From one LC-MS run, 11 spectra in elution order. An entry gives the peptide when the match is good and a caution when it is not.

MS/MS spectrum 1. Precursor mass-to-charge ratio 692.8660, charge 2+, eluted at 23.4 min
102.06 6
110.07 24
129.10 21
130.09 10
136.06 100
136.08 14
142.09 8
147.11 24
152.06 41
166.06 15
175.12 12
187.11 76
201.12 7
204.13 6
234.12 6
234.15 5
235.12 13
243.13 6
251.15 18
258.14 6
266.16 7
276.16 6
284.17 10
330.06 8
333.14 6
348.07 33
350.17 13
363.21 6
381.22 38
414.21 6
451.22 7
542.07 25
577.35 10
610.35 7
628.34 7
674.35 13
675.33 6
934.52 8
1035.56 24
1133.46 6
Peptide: YK(+58.01)TGATQPVPHK 75%
Fragment matches:
110.07 → immonium H
129.10 → y1-18
130.09 → y1-17
136.08 → immonium Y
147.11 → y1
266.16 → y2-18
284.17 → y2
333.14 → b2-17
350.17 → b2
363.21 → y3-18
381.22 → y3
451.22 → b3
577.35 → y5
934.52 → y9
1035.56 → y10

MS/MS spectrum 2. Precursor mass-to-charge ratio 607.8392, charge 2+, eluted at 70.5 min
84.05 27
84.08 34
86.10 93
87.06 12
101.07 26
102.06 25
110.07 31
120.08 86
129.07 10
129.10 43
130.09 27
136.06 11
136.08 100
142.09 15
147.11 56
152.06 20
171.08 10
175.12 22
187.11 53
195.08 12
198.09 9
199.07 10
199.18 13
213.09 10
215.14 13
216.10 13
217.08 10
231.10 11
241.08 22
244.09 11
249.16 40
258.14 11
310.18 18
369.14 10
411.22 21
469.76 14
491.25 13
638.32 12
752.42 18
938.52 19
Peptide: LYK(+58.01)EVITYK 75%
Fragment matches:
84.05 → immonium E-18
84.08 → immonium K-17
86.10 → immonium L/I
102.06 → immonium E
129.10 → y1-18
130.09 → y1-17
136.08 → immonium Y
147.11 → y1
215.14 → internal IT
249.16 → a2
310.18 → y2
411.22 → y3
469.76 → y7^2
752.42 → y6
938.52 → y7

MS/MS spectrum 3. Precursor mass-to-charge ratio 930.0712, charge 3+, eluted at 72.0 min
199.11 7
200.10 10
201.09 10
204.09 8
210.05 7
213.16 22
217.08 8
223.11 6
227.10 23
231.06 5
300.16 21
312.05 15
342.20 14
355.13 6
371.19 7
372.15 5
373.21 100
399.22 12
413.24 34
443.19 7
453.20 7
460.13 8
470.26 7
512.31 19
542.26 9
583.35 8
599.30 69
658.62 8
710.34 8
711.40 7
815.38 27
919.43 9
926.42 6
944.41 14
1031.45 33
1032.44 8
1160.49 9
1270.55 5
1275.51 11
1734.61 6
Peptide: IVEAVAQQDVDDNDDESESEPEPEK picked at isotope +1 90%; IVEAVAQQDVDDN(+0.98)DDESESEPEPEK 5%
Deamidation and a 13C precursor both add about 1 Da.
Fragment matches, taking the likeliest candidate:
199.11 → internal EP-28
200.10 → internal AQ
201.09 → internal EA
213.16 → b2
217.08 → internal ES
227.10 → internal EP
231.06 → internal DD
300.16 → y5^2
342.20 → b3
371.19 → internal EAVA
373.21 → y3
399.22 → internal VEAV
413.24 → b4
443.19 → internal AQQD
453.20 → internal EPEP
460.13 → internal DDND
512.31 → b5
583.35 → b6
599.30 → y5
710.34 → y6-18
711.40 → b7
815.38 → y7
944.41 → y8
1031.45 → y9
1160.49 → y10
1275.51 → y11

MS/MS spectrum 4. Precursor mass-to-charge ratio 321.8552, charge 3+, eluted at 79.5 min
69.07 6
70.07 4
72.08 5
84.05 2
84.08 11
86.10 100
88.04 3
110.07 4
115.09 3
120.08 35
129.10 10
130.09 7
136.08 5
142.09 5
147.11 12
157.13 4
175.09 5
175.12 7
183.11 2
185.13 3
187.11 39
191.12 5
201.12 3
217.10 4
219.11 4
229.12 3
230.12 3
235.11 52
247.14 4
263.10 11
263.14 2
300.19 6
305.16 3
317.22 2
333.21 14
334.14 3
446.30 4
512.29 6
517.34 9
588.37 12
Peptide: IDFAALK(+58.01)K 75%
Fragment matches:
84.08 → immonium K-17
86.10 → immonium L/I
88.04 → immonium D
120.08 → immonium F
129.10 → y1-18
130.09 → y1-17
147.11 → y1
157.13 → internal AL-28
185.13 → internal AL
191.12 → internal FA-28
201.12 → a2
219.11 → internal FA
229.12 → b2
235.11 → internal DF-28
263.10 → internal DF
300.19 → internal LK(+58.01)
333.21 → y2
334.14 → internal DFA
446.30 → y3
517.34 → y4
588.37 → y5

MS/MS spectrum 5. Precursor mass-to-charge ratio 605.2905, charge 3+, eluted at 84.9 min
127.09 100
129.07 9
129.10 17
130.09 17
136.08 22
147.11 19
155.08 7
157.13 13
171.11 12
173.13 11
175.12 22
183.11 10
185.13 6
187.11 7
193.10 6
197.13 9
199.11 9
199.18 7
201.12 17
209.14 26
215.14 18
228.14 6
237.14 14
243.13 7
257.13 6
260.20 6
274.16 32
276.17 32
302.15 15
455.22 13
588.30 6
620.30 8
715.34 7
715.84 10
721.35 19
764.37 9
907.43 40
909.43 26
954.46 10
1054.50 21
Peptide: GDLPPGTELEDTHQFR picked at isotope +2 40%; YC(+57.02)NSLDEEEKRELK picked at isotope +1 15%; GDLPPGTELEDTHQ(+0.98)FR picked at isotope +1 10%
Fragment matches, taking the likeliest candidate:
175.12 → y1
620.30 → b7-18
715.34 → y12^2
715.84 → y12^2 13C

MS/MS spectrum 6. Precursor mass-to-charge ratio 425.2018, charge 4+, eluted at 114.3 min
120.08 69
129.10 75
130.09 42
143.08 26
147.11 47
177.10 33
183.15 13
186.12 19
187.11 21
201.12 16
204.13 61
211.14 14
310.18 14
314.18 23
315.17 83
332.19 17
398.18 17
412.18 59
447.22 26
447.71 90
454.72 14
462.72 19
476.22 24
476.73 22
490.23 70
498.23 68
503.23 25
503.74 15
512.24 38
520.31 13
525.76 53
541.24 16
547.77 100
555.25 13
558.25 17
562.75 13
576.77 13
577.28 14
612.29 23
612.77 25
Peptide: AAGFNLPNVTVEDQGK, carrying a calcium ion in place of two protons (+37.947 Da) at an undetermined site 40%
Fragment matches:
120.08 → immonium F
129.10 → y1-18
130.09 → y1-17
143.08 → b2
147.11 → y1
186.12 → y2-18
187.11 → y2-17
204.13 → y2
314.18 → y3-18
315.17 → y3-17
332.19 → y3
447.22 → y4
562.75 → y10^2

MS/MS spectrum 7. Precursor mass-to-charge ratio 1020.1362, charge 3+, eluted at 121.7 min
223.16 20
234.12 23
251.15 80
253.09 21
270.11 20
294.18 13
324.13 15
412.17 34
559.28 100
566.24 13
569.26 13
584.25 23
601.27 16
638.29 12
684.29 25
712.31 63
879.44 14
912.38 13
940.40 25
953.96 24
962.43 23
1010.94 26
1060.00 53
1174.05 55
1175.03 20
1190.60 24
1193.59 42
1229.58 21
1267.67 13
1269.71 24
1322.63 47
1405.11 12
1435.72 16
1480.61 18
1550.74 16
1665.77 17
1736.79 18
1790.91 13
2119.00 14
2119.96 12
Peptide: LHC(+57.02)TAQ(+0.98)PMPDGLADDIEGGTVNARDEFK 35%
Fragment matches:
223.16 → a2
251.15 → b2
270.11 → internal PDG
294.18 → y2
569.26 → internal PDGLAD
712.31 → b6
879.44 → y7
940.40 → b8
953.96 → y18^2
1060.00 → y20^2
1174.05 → y22^2
1193.59 → y11
1229.58 → y23-18^2
1322.63 → y12
1435.72 → y13
1550.74 → y14
1665.77 → y15
1736.79 → b16
2119.00 → y20

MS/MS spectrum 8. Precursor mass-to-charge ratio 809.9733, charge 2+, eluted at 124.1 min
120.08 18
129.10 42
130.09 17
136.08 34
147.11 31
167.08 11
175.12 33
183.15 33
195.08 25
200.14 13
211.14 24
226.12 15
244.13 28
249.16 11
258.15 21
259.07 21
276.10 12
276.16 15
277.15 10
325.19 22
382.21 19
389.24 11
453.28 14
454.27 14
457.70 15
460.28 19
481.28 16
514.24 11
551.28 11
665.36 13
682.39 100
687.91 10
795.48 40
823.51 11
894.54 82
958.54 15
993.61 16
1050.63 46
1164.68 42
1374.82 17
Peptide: KDPLNGVVLPPALER picked at isotope +1 99%
Fragment matches:
175.12 → y1
183.15 → internal PL-28
211.14 → internal PL
226.12 → b2-18
244.13 → b2
325.19 → internal PLN
382.21 → internal PLNG
389.24 → y7-18^2
454.27 → b4
481.28 → internal PLNGV
551.28 → b5-17
665.36 → y6-17
682.39 → y6
687.91 → y13^2
795.48 → y7
894.54 → y8
993.61 → y9
1050.63 → y10
1164.68 → y11
1374.82 → y13

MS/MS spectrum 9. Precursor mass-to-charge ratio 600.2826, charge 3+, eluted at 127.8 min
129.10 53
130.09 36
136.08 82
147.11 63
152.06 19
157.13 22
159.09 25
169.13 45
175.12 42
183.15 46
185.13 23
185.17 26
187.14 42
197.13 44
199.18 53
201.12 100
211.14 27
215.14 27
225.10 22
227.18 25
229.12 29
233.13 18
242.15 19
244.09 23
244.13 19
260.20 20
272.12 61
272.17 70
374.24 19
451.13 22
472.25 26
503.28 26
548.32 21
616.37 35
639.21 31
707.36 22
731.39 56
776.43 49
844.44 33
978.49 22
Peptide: TSM(+15.99)GMDISDLDLENIK picked at isotope +1 50%; TSMGM(+15.99)DISDLDLENIK picked at isotope +1 35%
The doubt is over which residue is modified.
Fragment matches, taking the likeliest candidate:
129.10 → y1-18
130.09 → y1-17
147.11 → y1
260.20 → y2
272.12 → b3-64
374.24 → y3
503.28 → y4
616.37 → y5
639.21 → b6
731.39 → y6

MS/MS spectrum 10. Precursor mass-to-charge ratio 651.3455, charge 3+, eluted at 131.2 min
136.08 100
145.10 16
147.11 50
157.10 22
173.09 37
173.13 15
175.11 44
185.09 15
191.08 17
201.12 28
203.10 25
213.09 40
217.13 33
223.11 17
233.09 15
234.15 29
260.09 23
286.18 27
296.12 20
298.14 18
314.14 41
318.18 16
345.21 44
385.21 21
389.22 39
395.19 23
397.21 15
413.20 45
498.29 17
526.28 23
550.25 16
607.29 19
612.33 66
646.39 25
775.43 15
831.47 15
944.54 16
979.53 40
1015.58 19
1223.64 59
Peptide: TTPDTVIPFGFESKIGGGK picked at isotope +1 90%
Fragment matches:
147.11 → y1
175.11 → a2
185.09 → b2-18
203.10 → b2
296.12 → internal TPD-18
314.14 → internal TPD
318.18 → y4
413.20 → internal PDTV
612.33 → y12^2
646.39 → y7
775.43 → y8
979.53 → y10
1223.64 → y12

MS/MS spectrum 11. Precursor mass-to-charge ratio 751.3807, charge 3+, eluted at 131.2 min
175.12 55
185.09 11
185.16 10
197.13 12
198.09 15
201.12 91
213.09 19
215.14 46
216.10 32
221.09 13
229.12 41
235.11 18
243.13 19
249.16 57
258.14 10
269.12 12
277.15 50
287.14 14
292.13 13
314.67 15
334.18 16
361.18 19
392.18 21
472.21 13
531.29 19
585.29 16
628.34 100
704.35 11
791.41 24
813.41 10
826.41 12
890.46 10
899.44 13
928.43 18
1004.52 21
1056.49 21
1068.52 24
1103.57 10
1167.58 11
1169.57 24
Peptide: IYLYQNTSVIQDEVLC(+57.02)HR picked at isotope +1 90%
Fragment matches:
175.12 → y1
249.16 → a2
277.15 → b2
472.21 → y3
585.29 → y4
813.41 → y6
928.43 → y7
1056.49 → y8
1169.57 → y9

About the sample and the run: The study covers Caenorhabditis elegans and Homo sapiens. Enzyme: trypsin. The mass spectrometer used was Q Exactive HF, with HCD as the fragmentation method.